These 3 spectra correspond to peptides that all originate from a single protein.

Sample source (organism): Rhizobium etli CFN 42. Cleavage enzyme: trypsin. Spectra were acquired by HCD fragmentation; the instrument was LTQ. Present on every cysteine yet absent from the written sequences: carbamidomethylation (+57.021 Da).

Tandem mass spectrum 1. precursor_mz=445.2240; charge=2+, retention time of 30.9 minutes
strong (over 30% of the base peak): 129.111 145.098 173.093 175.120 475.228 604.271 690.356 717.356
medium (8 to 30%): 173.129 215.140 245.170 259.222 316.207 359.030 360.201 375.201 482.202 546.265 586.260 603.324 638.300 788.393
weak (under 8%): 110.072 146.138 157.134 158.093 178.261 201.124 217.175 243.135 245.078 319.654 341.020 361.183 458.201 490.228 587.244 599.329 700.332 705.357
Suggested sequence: TALENADR (prob. 99%)
Assignments: a2+ 145.098 | y1-NH3+ 158.093 | b2+ 173.093 | y1+ 175.120 | int(LE-CO) 215.140 | int(LE) 243.135 | y3+ 361.183 | y4-NH3+ 458.201 | y4+ 475.228 | y5-H2O+ 586.260 | y5-NH3+ 587.244 | y5+ 604.271 | y6-NH3+ 700.332 | y6+ 717.356 | y7+ 788.393

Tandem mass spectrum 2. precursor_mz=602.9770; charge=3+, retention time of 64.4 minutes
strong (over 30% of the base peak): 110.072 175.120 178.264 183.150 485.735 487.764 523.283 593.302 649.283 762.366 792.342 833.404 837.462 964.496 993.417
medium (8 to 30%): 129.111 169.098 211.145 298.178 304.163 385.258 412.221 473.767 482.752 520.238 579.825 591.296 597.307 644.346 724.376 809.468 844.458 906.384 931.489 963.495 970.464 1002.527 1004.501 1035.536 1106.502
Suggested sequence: HRLESTIHAIESEER (prob. 99%)
Assignments: Imm-H 110.072 | y1+ 175.120 | y2+ 304.163 | y8++ 485.735 | b8++ 487.764 | y4+ 520.238 | b9++ 523.283 | b10++ 579.825 | precursor-NH3+++ 597.307 | b11++ 644.346 | y5+ 649.283 | b6+ 724.376 | y6+ 762.366 | a7+ 809.468 | y7+ 833.404 | b7+ 837.462 | y8+ 970.464

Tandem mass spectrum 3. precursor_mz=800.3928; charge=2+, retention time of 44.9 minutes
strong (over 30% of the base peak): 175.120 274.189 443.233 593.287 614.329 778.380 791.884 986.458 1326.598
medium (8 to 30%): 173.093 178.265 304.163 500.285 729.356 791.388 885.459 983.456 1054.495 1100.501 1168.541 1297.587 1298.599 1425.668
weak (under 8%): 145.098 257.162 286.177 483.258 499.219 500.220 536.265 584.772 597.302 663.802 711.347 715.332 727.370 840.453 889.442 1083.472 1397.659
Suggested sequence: TALENADRDNPEVR (prob. 99%)
Assignments: a2+ 145.098 | b2+ 173.093 | y1+ 175.120 | y2-NH3+ 257.162 | y2+ 274.189 | b3+ 286.177 | y7++ 443.233 | y4-NH3+ 483.258 | y4+ 500.285 | y9++ 536.265 | y10-NH3++ 584.772 | y10++ 593.287 | y5-NH3+ 597.302 | y5+ 614.329 | b12++ 663.802 | y6-H2O+ 711.347 | b7+ 715.332 | y6+ 729.356 | precursor-H2O++ 791.388 | precursor-NH3++ 791.884 | y7+ 885.459 | y8-NH3+ 983.456 | b9+ 986.458 | y9-NH3+ 1054.495 | b10-NH3+ 1083.472 | b10+ 1100.501 | y10-NH3+ 1168.541 | y11-NH3+ 1297.587 | a12+ 1298.599 | b12+ 1326.598 | b13+ 1425.668

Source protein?
Regulator protein (RHE_CH00506, Q2KCW1).

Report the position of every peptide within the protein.
TALENADR (22-29), TALENADRDNPEVR (22-35), HRLESTIHAIESEER (66-80).

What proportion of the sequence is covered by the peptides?
Sequence coverage: 29/417 residues, 7%.